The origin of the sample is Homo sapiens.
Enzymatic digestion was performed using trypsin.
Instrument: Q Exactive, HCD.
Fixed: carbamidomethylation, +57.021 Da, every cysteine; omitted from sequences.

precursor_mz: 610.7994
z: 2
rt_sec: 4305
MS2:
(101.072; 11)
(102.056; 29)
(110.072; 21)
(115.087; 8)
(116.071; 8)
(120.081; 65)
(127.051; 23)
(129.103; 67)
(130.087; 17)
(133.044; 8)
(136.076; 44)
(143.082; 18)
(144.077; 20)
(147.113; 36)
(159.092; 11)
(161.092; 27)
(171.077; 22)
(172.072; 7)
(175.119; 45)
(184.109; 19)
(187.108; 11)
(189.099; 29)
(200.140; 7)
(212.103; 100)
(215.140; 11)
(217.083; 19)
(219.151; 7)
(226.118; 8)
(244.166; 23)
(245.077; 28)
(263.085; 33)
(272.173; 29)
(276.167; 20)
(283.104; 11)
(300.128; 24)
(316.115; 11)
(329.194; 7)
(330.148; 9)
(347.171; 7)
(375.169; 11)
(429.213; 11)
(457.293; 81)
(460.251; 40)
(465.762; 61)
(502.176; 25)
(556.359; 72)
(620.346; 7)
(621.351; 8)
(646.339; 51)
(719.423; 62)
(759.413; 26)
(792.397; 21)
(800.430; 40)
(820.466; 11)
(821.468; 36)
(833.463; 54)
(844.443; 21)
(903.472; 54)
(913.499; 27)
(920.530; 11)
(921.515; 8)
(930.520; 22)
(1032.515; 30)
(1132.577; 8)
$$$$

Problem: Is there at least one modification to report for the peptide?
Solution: No, none to report.

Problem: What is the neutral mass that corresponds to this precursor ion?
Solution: The calculation (m/z − 1.00728) × 2 returns 1219.584 Da.

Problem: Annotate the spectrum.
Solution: 175.119 [y1 +R] | 460.251 [y4 +GLD] | 646.339 [y5 +W] | 759.413 [y6 +L] | 903.472 [y8 +GS] | 1032.515 [y9 +E] | 171.077 [b2-H2O] | 161.092 [a2] | 102.056 [imm E] | 159.092 [imm W]

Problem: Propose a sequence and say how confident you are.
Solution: TSEGSLWGLDR
Match confidence: secure

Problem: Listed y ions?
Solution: y1, y4, y5, y6, y8 and y9.